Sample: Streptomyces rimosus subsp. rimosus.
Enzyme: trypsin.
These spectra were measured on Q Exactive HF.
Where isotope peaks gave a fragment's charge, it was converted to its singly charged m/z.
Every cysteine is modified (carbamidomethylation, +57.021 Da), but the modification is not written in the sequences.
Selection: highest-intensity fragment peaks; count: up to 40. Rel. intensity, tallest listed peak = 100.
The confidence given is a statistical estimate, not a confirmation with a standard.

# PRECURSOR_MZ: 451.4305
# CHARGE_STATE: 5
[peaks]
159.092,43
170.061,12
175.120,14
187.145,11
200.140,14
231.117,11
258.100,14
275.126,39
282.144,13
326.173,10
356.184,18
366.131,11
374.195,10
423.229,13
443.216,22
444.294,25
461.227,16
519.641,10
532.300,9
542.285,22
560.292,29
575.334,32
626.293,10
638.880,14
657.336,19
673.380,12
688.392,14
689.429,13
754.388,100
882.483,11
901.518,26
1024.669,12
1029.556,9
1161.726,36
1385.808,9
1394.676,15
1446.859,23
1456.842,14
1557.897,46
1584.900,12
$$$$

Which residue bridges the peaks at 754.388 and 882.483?
The interval measures 128.095 and matches lysine (K), residue mass 128.095.

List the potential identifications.
HHVSVLWSDYFKPPHFEK
ID confidence: firm

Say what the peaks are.
754.388,y6
159.092,imm. W
275.126,b2
560.292,b5
542.285,b5-H2O
443.216,b4-H2O
657.336,y5
356.184,b3-H2O
461.227,b4
1394.676,y11
423.229,y3
673.380,b6
882.483,y7
366.131,internal SDY
231.117,b4++
374.195,b3
1029.556,y8
532.300,a5

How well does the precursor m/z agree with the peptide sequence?
We calculate m/z 451.4306, so the error is -0.3 ppm.

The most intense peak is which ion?
Assignment for m/z 754.388: y6, i.e. the last 6 residues (PPHFEK), charge 1+.

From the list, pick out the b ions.
b2, b3, b4, b5 and b6.

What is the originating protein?
Superoxide dismutase, Ni (sodN, A0ABY3YYF7), residues 67 to 84.